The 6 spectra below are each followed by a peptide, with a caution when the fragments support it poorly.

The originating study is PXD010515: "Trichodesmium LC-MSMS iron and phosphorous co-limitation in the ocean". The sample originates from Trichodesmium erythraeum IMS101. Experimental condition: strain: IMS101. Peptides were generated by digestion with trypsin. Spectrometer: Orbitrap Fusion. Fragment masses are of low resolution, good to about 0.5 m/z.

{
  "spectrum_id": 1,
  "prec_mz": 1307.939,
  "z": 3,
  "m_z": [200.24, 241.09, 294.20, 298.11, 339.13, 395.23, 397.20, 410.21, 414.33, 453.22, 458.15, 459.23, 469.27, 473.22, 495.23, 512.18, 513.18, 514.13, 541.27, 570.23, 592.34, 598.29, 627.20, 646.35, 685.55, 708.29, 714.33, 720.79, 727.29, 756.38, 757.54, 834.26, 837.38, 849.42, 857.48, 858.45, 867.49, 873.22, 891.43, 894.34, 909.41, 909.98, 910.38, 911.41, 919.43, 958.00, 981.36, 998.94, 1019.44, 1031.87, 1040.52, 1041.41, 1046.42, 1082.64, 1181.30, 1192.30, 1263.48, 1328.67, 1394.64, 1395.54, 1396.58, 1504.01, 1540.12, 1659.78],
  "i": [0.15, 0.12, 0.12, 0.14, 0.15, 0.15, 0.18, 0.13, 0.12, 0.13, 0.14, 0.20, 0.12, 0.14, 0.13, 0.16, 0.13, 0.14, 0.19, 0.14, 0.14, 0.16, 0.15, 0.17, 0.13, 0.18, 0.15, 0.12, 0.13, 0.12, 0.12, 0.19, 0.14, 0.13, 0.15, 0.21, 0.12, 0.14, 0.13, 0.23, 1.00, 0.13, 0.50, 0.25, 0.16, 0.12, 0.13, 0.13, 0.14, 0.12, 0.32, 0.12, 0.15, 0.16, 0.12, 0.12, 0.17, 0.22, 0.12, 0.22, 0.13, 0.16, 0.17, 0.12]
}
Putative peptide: TKDLESTGLGFM[Oxidation]GMGVSGGEEGALWGPSLMPGGTEASYK picked at isotope +1
Match probability: 0.30
Close rivals: TKDLESTGLGFMGM[Oxidation]GVSGGEEGALWGPSLMPGGTEASYK picked at isotope +1 (prob. 0.25)
The peaks do not settle the modification site.
Ions assigned, taking the likeliest candidate:
294.20	b5^2+
397.20	y3
458.15	b4
473.22	b9^2+
570.23	b5-NH3
646.35	a6
891.43	y9-H2O
909.41	y9
1040.52	y10 or y20^2+
1394.64	y14

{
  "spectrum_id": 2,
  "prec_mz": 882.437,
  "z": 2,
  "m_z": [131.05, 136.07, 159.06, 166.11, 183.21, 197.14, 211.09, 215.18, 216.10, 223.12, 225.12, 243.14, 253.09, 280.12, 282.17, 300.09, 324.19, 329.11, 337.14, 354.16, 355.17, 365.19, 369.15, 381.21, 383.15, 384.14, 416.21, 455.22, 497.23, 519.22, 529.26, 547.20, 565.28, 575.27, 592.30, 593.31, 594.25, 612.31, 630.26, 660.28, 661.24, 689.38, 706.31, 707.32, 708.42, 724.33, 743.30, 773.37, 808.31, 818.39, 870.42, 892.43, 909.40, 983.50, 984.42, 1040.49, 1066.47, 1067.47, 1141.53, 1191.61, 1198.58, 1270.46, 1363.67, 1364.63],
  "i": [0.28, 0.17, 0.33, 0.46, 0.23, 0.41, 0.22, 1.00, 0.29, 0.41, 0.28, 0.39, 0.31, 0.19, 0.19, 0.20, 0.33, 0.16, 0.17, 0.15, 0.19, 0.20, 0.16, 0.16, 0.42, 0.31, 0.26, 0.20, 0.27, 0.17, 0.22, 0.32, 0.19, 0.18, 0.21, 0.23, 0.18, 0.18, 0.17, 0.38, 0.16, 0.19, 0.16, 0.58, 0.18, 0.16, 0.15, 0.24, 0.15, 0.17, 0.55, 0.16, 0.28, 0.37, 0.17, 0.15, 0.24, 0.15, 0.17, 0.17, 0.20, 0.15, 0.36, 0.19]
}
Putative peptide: EIGTPIIMHDYLTGGF
Match probability: 0.99
Ions assigned:
136.07	imm(Y)
166.11	y1
215.18	a2
223.12	y2
225.12	b2-H2O
243.14	b2
280.12	y3
282.17	b3-H2O
300.09	b3
381.21	y4
383.15	b4-H2O
455.22	y8^2+
593.31	b6-H2O
909.40	y8
1040.49	y9
1363.67	y12
1364.63	y12 M+1

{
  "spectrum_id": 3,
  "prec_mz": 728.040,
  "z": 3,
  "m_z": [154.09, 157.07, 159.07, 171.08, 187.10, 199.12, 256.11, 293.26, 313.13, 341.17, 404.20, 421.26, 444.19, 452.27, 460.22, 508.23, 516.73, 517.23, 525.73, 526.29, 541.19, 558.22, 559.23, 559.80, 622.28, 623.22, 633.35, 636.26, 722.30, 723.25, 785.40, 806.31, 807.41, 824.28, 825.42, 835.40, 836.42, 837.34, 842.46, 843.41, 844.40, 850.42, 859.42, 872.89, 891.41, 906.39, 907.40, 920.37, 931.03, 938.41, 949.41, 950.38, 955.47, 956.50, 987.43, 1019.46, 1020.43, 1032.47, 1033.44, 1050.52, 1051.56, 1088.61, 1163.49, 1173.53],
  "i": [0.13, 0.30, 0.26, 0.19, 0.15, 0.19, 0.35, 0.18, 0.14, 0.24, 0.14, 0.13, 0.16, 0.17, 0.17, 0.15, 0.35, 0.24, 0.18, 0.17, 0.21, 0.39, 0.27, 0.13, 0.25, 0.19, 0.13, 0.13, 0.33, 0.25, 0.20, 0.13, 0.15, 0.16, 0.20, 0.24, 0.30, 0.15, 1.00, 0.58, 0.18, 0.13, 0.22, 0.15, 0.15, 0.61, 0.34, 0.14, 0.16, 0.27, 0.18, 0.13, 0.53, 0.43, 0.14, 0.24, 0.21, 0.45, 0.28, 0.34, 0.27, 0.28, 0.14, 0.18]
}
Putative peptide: LLGHN[Deamidated]GEINTLLGNINWM[Oxidation]R
Match probability: 0.90
Ions assigned:
157.07	y1-H2O
159.07	imm(W)
199.12	a2
256.11	a3
421.26	b4
508.23	y3
516.73	b10-H2O^2+
525.73	b10^2+
622.28	y4
807.41	a8
835.40	b8
906.39	y7
907.40	y7 M+1
931.03	b17^2+
949.41	b9
950.38	b9 M+1
1019.46	y8
1032.47	b10-H2O
1033.44	b10-H2O M+1
1050.52	b10
1051.56	b10 M+1
1163.49	b11

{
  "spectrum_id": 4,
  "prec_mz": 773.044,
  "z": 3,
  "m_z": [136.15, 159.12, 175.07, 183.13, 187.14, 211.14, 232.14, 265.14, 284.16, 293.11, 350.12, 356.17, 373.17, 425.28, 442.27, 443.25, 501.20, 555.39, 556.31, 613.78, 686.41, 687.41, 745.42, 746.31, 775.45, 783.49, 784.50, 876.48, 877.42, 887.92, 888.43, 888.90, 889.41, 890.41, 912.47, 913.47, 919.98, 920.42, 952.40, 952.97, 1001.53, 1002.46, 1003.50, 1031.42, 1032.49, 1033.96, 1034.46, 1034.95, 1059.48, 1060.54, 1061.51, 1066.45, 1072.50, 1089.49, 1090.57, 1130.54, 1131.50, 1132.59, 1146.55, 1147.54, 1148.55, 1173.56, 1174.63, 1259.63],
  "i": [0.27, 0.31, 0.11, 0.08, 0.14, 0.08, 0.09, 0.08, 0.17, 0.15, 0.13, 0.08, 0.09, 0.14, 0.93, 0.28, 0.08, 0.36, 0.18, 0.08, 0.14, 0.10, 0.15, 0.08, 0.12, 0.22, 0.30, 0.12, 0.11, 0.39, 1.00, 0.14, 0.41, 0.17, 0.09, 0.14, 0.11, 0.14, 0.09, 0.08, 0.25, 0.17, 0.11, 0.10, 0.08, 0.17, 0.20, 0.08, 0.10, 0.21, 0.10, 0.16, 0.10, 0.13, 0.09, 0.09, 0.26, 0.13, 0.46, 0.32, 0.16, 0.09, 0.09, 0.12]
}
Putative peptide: SVYEPM[Oxidation]QTGITAIDSMIPIGR, carrying a sodium ion in place of a proton (+21.982 Da) at an undetermined site
Match probability: 0.90
Ions assigned:
136.15	imm(Y)
159.12	a2
175.07	y1
187.14	b2
232.14	y2
350.12	b3
425.28	y4-NH3
442.27	y4
443.25	y4 M+1
501.20	b4
555.39	y5
556.31	y5 M+1
686.41	y6
745.42	b6
746.31	b6 M+1
888.43	y8
1001.53	y9
1002.46	y9 M+1
1031.42	b9
1032.49	b9 M+1
1034.46	b19-H2O^2+
1072.50	y10 or b20^2+
1173.56	y11

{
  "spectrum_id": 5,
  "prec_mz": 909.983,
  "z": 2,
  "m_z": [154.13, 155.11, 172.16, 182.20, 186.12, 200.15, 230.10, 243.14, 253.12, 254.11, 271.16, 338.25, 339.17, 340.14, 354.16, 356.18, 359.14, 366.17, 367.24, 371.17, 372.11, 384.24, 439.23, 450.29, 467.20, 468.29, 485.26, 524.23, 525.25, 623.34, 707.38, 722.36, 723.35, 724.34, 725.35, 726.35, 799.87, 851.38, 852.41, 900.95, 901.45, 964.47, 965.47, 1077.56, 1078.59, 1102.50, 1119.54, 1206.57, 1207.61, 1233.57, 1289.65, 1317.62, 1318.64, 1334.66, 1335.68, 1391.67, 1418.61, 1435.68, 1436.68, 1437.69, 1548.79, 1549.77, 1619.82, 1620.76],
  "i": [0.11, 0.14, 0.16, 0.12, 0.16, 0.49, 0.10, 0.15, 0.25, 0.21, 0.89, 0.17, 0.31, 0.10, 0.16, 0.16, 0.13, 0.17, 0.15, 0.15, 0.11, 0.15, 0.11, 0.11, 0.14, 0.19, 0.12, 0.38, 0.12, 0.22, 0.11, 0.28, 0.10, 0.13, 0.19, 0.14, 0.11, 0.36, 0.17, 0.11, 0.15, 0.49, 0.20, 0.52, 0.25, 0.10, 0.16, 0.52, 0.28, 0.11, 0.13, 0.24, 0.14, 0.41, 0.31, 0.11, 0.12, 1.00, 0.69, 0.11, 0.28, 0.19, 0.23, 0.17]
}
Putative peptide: no confident match

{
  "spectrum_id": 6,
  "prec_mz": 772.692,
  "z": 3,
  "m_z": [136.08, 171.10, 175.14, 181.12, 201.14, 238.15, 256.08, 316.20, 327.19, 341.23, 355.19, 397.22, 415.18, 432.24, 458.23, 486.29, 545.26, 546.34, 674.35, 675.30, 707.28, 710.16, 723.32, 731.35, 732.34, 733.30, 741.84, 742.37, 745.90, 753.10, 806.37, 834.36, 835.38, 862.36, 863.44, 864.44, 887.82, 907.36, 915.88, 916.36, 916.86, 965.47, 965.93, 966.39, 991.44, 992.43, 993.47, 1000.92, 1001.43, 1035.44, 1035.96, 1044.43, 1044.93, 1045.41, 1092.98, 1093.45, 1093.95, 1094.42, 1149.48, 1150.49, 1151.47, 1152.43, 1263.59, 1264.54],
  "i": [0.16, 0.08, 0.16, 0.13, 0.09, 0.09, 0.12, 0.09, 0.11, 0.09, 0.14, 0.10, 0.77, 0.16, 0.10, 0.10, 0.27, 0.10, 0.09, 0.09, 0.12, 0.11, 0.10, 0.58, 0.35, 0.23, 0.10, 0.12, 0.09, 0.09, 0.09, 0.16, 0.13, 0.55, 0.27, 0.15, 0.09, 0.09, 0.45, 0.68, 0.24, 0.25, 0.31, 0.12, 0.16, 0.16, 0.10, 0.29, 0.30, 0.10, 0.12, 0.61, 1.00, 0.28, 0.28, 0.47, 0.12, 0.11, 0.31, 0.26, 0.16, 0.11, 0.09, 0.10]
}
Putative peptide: none found